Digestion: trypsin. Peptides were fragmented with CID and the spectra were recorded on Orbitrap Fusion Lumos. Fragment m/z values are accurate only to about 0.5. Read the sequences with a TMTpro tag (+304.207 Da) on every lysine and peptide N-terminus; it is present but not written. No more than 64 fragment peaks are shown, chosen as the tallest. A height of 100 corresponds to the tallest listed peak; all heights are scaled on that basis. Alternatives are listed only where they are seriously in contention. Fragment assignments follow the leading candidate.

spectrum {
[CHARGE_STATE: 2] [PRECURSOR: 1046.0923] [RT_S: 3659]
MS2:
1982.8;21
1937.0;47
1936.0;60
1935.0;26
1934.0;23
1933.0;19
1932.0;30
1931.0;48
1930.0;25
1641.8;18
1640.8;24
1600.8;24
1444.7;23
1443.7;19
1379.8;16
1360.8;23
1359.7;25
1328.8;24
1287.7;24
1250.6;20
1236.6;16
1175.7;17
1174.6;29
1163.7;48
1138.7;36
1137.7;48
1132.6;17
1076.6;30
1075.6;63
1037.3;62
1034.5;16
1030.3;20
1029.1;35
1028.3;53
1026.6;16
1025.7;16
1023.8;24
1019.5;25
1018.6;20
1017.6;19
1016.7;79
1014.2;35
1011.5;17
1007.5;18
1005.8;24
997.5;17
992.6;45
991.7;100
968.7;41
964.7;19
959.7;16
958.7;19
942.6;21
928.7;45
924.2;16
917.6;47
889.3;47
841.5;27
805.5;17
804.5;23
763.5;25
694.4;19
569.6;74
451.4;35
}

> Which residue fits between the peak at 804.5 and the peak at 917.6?
The gap equals 113.1 and corresponds to leucine or isoleucine (L/I), which has a residue mass of 113.1.

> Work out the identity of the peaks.
451.4 is y(1) +K, 694.4 is y(3) +NE, 841.5 is y(4) +F, 928.7 is y(5) +S, 1075.6 is y(6) +F, 1174.6 is y(7) +V, 1287.7 is y(8) +L, 1600.8 is y(11) +GQQ, 804.5 is b(5), 917.6 is b(6) +L, 1016.7 is b(7) +V, 1163.7 is b(8) +F, 1250.6 is b(9) +S, 1640.8 is b(12) +FNE, 763.5 is y(10)-H2O++, 1379.8 is b(10)-H2O, 1037.3 is parent-H2O++, 1017.6 is b(7) isotope, 1076.6 is y(6) isotope, 1175.7 is y(7) isotope, 1641.8 is b(12) isotope

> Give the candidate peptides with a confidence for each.
SVGQQLVFSFNEK
Certainty: 99%

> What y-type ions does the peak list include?
y1, y3, y4, y5, y6, y7, y8 and y11.

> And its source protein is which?
Vesicle-fusing ATPase (NSF, P46459), residues 131 to 143.